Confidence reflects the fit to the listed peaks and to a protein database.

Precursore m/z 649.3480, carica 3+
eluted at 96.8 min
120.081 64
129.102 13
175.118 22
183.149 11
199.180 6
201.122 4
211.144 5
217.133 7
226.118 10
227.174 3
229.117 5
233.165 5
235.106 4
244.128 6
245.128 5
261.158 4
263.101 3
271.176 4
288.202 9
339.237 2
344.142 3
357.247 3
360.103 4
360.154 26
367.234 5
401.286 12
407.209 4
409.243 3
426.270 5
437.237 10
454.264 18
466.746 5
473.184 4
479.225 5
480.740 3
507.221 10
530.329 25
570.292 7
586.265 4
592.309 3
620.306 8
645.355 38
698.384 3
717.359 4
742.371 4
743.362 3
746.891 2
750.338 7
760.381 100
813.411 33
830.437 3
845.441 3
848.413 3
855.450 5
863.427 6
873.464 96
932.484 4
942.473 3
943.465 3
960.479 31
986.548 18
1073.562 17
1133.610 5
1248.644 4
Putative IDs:
- DKPIPFDFLLDDELIR - confident
Elemental formula: C91H140N20O27; Share of listed intensity explained: 91%; Bond coverage: 12 of 15; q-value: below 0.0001; Observed mass: 1945.022 Da; Residues whose order the peaks leave open: D1-K2, P3-I4, P5-F6
Fragment assignments:
760.381	y(6)
873.464	y(7)
120.081	imm F
645.355	y(5)
813.411	b(7)
960.479	b(8)
360.154	internal PFD
530.329	y(4)
175.118	y(1)
454.264	b(4)
986.548	y(8)
1073.562	b(9)
401.286	y(3)
183.149	internal PI-28
507.221	internal PFDF
437.237	y(7)(2+)
226.118	b(2)-18
288.202	y(2)
620.306	internal PFDFL
570.292	internal PIPFD
217.133	internal PF-28
244.128	b(2)
199.180	internal LL-28
245.128	internal PF
233.165	internal FL-28
426.270	a(4)
211.144	internal PI
855.450	y(7)-18
229.117	internal LD
1133.610	y(9)
742.371	y(6)-18
201.122	internal LD-28
473.184	internal LDDE
261.158	internal FL
932.484	a(8)
360.103	internal DDE
271.176	y(2)-17
717.359	internal PIPFDF
407.209	b(7)(2+)
1248.644	y(10)
235.106	internal FD-28
480.740	b(8)(2+)
698.384	b(6)
344.142	internal LDD
263.101	internal FD
227.174	internal LL
942.473	b(8)-18
339.237	internal KPI
746.891	y(12)(2+)

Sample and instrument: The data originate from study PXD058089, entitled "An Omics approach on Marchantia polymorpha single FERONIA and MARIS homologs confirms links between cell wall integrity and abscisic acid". Biological source: Marchantia polymorpha. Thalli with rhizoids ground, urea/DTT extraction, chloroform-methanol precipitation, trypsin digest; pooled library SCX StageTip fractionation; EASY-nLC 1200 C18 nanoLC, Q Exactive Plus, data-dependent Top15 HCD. Recorded for this sample: run type: fraction series; material: thallus with rhizoids; pooled conditions: Tak-1, Tak-2, Mpfer-1, Mpmri-1; extract: strong cation exchange fractionation; fraction: SCX fraction 8. Proteolysis: trypsin. The measurements used Q Exactive Plus as the mass spectrometer and HCD for fragmentation.